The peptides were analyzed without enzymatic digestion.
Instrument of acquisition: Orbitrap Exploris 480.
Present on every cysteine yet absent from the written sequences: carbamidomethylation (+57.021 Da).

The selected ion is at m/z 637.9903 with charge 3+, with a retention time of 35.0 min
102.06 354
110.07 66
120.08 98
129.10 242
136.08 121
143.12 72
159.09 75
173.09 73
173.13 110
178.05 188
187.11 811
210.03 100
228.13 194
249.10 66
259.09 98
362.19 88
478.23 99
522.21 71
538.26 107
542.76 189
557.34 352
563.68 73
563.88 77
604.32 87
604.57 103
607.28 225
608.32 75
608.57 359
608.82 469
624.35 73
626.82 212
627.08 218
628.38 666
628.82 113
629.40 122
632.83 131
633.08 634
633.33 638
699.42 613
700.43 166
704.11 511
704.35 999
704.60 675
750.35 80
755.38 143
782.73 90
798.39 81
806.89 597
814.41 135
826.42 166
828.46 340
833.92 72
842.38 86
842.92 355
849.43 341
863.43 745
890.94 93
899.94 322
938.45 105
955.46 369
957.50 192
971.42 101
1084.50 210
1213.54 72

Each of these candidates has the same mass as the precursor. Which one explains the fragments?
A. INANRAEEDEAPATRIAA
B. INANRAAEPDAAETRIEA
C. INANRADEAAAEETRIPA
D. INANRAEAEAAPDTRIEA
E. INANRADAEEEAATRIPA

It is E, INANRADAEEEAATRIPA. Looking at matched b and y ions, we get 6 for A, 3 for B, 11 for C, 4 for D and 19 for E.

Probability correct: 0.99
Peak annotations: immonium E 102.06, internal-AT 173.09, y2 187.11, b2 228.13, internal-EE 259.09, b9²⁺ 478.23, b10²⁺ 542.76, y5 557.34, b11²⁺ 607.28, y6 628.38, y7 699.42, b7 755.38, b15²⁺ 806.89, b8 826.42, y8 828.46, y16-H2O²⁺ 833.92, y16²⁺ 842.92, b16²⁺ 863.43, y17-H2O²⁺ 890.94, y17²⁺ 899.94, b9 955.46, y9 957.50, b10 1084.50, b11 1213.54